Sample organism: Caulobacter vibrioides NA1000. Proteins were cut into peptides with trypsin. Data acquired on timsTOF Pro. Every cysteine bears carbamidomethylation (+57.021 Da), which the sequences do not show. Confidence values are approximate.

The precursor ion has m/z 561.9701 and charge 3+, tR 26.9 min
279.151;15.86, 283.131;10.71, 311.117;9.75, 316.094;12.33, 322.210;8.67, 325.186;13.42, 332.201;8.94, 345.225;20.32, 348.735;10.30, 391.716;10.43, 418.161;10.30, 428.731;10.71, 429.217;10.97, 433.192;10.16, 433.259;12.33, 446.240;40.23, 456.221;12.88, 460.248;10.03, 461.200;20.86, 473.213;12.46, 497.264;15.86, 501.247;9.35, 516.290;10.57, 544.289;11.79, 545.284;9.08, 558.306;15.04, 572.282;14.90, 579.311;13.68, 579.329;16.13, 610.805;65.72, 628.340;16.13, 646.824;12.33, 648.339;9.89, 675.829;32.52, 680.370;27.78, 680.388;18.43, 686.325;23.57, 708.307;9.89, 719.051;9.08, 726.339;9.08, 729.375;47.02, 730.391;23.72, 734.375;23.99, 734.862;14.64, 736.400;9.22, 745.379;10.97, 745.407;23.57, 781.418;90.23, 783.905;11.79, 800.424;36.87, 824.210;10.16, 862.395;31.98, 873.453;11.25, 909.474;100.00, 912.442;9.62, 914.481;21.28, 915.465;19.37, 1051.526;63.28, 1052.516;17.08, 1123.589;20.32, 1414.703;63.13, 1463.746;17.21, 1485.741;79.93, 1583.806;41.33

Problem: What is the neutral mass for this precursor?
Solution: Neutral mass: 1682.888 Da; formula: (m/z − 1.00728) × 3.

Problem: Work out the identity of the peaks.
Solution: 345.225: y(3) +LGR; 460.248: y(4) +D; 279.151: y(5) 2+ +P; 628.340: y(6) +A; 800.424: y(8) +AT; 1051.526: y(10) +HN; 1414.703: y(13) +SYI; 1485.741: y(14) +A; 391.716: y(8)-H2O 2+; 734.375: y(14)-H2O 2+; 734.862: y(14)-NH3 2+; 783.905: y(15)-H2O 2+; 501.247: int. SYIH

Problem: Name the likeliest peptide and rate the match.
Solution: VVASYIHNATAPDLGR
ID confidence: 90%